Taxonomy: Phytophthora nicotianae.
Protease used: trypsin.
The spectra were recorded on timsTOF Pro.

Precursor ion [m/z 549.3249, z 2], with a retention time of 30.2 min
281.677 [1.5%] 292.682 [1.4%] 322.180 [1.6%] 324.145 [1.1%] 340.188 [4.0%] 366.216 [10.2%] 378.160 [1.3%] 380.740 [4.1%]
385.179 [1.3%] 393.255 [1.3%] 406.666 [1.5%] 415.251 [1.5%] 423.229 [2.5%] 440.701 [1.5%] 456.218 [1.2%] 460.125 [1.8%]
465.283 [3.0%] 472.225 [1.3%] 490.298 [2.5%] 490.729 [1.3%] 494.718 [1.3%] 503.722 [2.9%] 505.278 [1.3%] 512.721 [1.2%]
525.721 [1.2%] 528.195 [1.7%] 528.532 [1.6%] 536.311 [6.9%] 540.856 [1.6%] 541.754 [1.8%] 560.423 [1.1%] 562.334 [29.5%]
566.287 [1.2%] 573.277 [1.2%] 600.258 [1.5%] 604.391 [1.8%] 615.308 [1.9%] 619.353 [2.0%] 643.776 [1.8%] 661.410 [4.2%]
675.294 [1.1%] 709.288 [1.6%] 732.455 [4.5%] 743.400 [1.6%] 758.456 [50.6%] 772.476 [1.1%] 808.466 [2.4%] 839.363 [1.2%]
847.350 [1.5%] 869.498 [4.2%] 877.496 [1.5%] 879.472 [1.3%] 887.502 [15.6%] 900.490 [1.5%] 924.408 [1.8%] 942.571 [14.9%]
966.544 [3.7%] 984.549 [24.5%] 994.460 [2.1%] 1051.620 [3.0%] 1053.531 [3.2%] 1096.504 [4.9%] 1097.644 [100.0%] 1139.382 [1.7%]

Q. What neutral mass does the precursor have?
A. Result 1096.635 Da; calc: (m/z − 1.00728) × 2.

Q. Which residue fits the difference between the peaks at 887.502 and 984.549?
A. The gap is 97.047, which matches proline (P), residue mass 97.053.

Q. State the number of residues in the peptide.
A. A total of 10 residues.

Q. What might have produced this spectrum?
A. LPEPVPVPLH 99%

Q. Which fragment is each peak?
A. 322.180 b3-18, 340.188 b3, 366.216 y3, 465.283 y4, 536.311 b5, 562.334 y5, 661.410 y6, 758.456 y7, 869.498 y8-18, 887.502 y8, 942.571 b9, 966.544 y9-18, 984.549 y9, 1097.644 parent

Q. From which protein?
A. X8 domain-containing protein (L917_10131, W2L1R6), residues 681 to 690; number of other genes with the same peptide: 4.

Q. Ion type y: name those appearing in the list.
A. y3, y4, y5, y6, y7, y8 and y9.

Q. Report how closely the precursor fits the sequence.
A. Error in ppm: +6.5 (calculated m/z 549.3213).